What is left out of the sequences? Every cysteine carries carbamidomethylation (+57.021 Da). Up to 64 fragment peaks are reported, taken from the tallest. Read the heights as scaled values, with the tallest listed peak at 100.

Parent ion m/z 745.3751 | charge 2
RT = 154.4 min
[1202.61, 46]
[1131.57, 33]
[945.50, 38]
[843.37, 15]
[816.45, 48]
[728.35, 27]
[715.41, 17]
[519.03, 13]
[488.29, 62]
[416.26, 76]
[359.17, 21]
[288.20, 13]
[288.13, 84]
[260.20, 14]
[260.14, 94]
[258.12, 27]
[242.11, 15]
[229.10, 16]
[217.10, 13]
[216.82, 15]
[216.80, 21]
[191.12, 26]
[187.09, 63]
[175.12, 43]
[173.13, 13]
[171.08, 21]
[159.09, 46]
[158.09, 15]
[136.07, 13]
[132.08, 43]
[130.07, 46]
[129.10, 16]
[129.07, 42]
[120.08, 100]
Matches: {"TWAWETALDQLR": "99%"}
Calculated mass: 1488.7361 Da
Cleavages seen: 8 of 11
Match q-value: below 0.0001
Protein's organism: Proteus mirabilis
Measured neutral mass: 1488.736 Da
Annotation: a2 (260.14) | b2 (288.13) | y3 (416.26) | y7 (816.45) | y10 (1202.61) | imm(W) (159.09) | y1 (175.12) | y8 (945.50) | y9 (1131.57) | int(WA) (258.12) | b3 (359.17) | y6 (715.41) | y1-17 (158.09) | y2 (288.20)

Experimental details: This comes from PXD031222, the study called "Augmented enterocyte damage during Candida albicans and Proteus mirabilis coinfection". The study covers Candida albicans and Proteus mirabilis HI4320. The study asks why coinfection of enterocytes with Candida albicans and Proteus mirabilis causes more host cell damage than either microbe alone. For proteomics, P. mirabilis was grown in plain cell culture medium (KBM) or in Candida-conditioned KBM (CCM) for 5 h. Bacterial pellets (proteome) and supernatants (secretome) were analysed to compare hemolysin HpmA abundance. Experimental condition: strain: HI4320; medium: KBM cell culture medium; treatment: none (unconditioned medium); time: 5 h. The peptides result from digestion with trypsin. Which instrument? Q Exactive HF.